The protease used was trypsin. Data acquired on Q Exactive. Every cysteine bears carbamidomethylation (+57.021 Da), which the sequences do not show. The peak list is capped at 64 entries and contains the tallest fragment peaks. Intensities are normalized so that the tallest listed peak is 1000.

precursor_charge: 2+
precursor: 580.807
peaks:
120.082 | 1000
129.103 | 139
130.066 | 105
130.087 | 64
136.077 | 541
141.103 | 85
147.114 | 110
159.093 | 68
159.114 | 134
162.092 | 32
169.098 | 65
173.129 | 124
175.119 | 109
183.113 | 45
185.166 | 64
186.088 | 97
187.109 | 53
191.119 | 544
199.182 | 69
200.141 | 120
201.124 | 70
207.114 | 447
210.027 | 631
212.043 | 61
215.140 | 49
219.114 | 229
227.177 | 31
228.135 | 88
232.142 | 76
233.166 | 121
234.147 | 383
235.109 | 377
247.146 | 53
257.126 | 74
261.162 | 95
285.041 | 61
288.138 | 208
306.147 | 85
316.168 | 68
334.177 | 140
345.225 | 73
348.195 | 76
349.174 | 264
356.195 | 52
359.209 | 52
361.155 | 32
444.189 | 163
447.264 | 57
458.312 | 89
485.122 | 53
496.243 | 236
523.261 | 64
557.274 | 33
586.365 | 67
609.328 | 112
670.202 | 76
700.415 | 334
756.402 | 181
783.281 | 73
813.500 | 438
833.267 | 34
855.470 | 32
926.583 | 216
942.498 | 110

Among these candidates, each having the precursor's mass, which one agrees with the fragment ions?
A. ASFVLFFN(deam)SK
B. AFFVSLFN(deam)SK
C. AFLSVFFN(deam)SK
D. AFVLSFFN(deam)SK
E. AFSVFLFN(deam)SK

E, which is AFSVFLFN(deam)SK. b and y ions that find a matching peak: 7 for A, 7 for B, 6 for C, 6 for D and 10 for E.

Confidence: near certain
What each peak is: 147.114 y1; 234.147 y2; 349.174 y3; 496.243 y4; 609.328 y5; 756.402 y6; 855.470 y7; 942.498 y8; 219.114 b2; 306.147 b3; 129.103 y1-H2O; 130.087 y1-NH3; 288.138 b3-H2O; 191.119 a2; 316.168 internal-FSV-H2O; 334.177 internal-FSV; 447.264 internal-SVFL; 523.261 internal-FLFN(deam); 120.082 immonium F